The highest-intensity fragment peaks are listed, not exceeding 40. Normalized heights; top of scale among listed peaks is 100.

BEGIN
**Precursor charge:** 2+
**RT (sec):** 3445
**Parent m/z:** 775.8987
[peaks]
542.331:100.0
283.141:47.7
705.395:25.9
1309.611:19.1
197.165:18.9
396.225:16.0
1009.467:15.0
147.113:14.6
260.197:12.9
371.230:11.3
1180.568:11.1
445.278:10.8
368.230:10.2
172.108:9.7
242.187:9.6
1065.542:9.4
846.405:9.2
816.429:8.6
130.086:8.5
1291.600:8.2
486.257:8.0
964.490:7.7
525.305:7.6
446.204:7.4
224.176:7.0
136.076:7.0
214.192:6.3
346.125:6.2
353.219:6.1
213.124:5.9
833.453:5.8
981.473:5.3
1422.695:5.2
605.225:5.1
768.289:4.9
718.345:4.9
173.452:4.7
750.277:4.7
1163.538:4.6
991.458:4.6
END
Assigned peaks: 147.113: y1, 260.197: y2, 445.278: y4, 542.331: y5, 705.395: y6, 833.453: y7, 964.490: y8, 1065.542: y9, 1180.568: y10, 1309.611: y11, 1422.695: y12, 242.187: b2, 371.230: b3, 486.257: b4, 718.345: b6, 846.405: b7, 1009.467: b8, 1163.538: b10, 1291.600: b11, 130.086: y1-NH3, 525.305: y5-NH3, 816.429: y7-NH3, 224.176: b2-H2O, 353.219: b3-H2O, 991.458: b8-H2O, 214.192: a2, 981.473: a8, 283.141: internal PGQ, 346.125: internal EDT, 396.225: internal PGQI, 446.204: internal QYPG, 136.076: imm Y
Peptide matches:
1. KIEDTMQYPGQIK (prob. 99%)
Mods: none
Formula: C68H111N17O22S
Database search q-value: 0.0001
Taxon: Fusobacterium nucleatum
Observed mass: 1549.783 Da
Residues whose order the peaks leave open: none

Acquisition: The sample was obtained from Fusobacterium nucleatum subsp. nucleatum ATCC 23726. Conditions of this sample: strain: ATCC 23726; material: cells; genome: NZ_CP028109.1. The digest was prepared with trypsin. Acquisition details: instrument Orbitrap Fusion, fragmentation HCD.